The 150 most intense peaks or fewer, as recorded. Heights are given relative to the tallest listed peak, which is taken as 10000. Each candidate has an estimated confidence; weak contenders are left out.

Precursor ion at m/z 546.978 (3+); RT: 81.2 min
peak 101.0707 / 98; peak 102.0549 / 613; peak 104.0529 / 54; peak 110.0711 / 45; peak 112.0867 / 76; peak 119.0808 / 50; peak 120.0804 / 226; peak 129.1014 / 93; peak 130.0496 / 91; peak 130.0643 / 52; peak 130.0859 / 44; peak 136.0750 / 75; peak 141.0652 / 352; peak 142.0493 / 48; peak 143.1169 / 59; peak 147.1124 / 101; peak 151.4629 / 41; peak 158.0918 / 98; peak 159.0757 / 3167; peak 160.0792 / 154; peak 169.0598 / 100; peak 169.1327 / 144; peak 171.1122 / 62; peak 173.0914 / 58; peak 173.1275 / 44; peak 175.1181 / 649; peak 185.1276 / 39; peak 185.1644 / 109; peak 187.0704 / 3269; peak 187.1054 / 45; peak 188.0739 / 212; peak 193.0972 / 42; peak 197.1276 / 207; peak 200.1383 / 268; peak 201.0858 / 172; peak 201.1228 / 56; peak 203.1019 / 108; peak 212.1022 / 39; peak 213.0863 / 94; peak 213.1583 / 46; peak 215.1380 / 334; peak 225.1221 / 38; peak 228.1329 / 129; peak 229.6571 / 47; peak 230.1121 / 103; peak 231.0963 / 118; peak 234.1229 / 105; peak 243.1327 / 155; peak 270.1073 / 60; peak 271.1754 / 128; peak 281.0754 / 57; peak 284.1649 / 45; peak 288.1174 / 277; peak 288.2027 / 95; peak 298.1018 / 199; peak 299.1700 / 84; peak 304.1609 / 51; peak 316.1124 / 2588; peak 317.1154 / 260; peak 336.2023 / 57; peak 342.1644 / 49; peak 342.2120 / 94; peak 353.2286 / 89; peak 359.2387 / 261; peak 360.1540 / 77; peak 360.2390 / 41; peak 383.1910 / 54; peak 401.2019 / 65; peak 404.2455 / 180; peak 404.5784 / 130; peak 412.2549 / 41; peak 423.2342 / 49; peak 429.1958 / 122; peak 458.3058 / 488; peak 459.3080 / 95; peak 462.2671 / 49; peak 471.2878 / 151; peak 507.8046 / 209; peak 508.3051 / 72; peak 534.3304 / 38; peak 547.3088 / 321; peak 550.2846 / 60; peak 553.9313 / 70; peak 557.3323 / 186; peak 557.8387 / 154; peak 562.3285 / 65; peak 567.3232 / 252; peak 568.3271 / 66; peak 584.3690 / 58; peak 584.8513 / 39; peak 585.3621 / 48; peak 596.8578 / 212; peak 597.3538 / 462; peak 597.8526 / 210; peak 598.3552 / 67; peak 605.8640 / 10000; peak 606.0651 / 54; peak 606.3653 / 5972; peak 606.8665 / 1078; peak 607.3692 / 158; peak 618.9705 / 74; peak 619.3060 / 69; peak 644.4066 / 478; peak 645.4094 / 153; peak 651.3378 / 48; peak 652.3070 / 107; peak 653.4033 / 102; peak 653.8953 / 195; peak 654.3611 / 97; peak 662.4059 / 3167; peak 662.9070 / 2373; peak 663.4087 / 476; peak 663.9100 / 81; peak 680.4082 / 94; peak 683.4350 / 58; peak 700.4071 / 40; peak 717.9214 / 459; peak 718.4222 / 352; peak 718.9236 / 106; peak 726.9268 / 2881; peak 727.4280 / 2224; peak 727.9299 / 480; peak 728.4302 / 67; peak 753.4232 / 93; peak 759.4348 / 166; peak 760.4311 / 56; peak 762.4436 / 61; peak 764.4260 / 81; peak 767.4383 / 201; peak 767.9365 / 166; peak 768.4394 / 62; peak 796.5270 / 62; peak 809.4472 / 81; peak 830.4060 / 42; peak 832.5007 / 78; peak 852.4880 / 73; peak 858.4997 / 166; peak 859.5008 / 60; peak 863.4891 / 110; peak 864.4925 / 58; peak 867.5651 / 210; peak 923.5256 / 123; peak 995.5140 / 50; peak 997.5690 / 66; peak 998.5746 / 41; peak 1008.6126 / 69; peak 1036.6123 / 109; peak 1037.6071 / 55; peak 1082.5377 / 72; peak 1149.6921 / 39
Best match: DAELPVRVDSVVALR
Confidence in the match: very high
Modified residues: none
Chemical formula: C71H123N21O23
Matched intensity: 88%
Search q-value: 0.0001
Neutral mass: 1637.912 Da
Order taken from the database: none
Assignments:
- imm. E, 102.0549
- imm. R-NH3, 112.0867
- int(VA-CO), 143.1169
- y1-NH3, 158.0918
- a2, 159.0757
- a2 iso1, 160.0792
- b2-H2O, 169.0598
- int(PV-CO), 169.1327
- int(VA), 171.1122
- int(AE-CO), 173.0914
- y1, 175.1181
- int(AL), 185.1276
- b2, 187.0704
- int(SV), 187.1054
- b2 iso1, 188.0739
- int(PV), 197.1276
- int(AE), 201.0858
- int(EL-CO), 215.1380
- int(EL-H2O), 225.1221
- y4(2+), 229.6571
- int(EL), 243.1327
- y2-NH3, 271.1754
- a3, 288.1174
- y2, 288.2027
- b3-H2O, 298.1018
- b3, 316.1124
- b3 iso1, 317.1154
- y3-NH3, 342.2120
- int(PVR), 353.2286
- y3, 359.2387
- y3 iso1, 360.2390
- a4, 401.2019
- b4, 429.1958
- y4, 458.3058
- y4 iso1, 459.3080
- y9(2+), 507.8046
- y9(2+) iso1, 508.3051
- y10(2+), 557.3323
- y10(2+) iso1, 557.8387
- int(PVRVD), 567.3232
- int(PVRVD) iso1, 568.3271
- y11-H2O(2+), 596.8578
- y11-NH3(2+), 597.3538
- y11-NH3(2+) iso1, 597.8526
- y11-NH3(2+) iso2, 598.3552
- y11(2+), 605.8640
- y11(2+) iso1, 606.3653
- y11(2+) iso2, 606.8665
- y11(2+) iso3, 607.3692
- y6, 644.4066
- y6 iso1, 645.4094
- y12-H2O(2+), 653.4033
- y12-NH3(2+), 653.8953
- y12(2+), 662.4059
- y12(2+) iso1, 662.9070
- y12(2+) iso2, 663.4087
- y12(2+) iso3, 663.9100
- y13-H2O(2+), 717.9214
- y13-H2O(2+) iso1, 718.4222
- y13-H2O(2+) iso2, 718.9236
- y13(2+), 726.9268
- y13(2+) iso1, 727.4280
- y13(2+) iso2, 727.9299
- y13(2+) iso3, 728.4302
- y7, 759.4348
- y7 iso1, 760.4311
- y14(2+), 762.4436
- y8, 858.4997
- y8 iso1, 859.5008
- b9, 995.5140
- y9-NH3, 997.5690
- y9-NH3 iso1, 998.5746
- b10, 1082.5377

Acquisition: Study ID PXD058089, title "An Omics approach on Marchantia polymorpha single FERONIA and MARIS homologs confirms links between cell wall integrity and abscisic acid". In terms of species, the sample is from Marchantia polymorpha. Sample details: run type: fraction series; material: thallus with rhizoids; pooled conditions: Tak-1, Tak-2, Mpfer-1, Mpmri-1; extract: strong cation exchange fractionation; fraction: SCX fraction 7. Proteins were proteolysed with trypsin. The fragmentation method was HCD, and the measurements were made on Q Exactive Plus.